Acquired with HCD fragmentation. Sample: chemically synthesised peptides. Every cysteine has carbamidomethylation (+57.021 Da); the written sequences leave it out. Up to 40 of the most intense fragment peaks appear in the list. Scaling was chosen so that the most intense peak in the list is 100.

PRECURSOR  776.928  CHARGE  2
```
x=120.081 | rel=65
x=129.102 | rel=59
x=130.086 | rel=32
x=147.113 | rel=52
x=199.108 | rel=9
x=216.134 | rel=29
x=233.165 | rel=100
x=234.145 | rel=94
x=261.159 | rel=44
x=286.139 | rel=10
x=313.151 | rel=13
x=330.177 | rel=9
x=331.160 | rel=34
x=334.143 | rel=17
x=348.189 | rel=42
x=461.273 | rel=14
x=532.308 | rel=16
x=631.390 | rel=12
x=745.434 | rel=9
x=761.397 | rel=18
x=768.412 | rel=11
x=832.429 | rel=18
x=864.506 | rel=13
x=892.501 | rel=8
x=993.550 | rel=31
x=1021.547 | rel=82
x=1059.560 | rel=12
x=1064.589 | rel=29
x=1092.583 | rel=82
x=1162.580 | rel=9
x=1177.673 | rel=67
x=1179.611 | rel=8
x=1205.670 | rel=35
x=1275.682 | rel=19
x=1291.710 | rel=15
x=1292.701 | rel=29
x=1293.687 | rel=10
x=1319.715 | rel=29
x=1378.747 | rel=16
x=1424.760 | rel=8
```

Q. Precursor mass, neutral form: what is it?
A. Evaluating 2 × (m/z − 1.00728) gives 1551.841 Da.

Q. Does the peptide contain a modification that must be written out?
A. None to report.

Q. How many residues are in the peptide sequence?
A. It contains 13 residues.

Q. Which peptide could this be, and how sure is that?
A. FILTRNFEALNSK
Posterior probability: 99%

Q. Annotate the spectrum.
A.
120.081 imm F
129.102 y1-18
130.086 y1-17
147.113 y1
216.134 y2-18
233.165 a2
234.145 y2
261.159 b2
330.177 y3-18
331.160 y3-17
348.189 y3
461.273 y4
532.308 y5
631.390 b5
745.434 b6
768.412 precursor-17^2
864.506 a7
892.501 b7
993.550 a8
1021.547 b8
1064.589 a9
1092.583 b9
1162.580 y10-17
1177.673 a10
1179.611 y10
1205.670 b10
1275.682 y11-17
1291.710 a11
1292.701 y11
1319.715 b11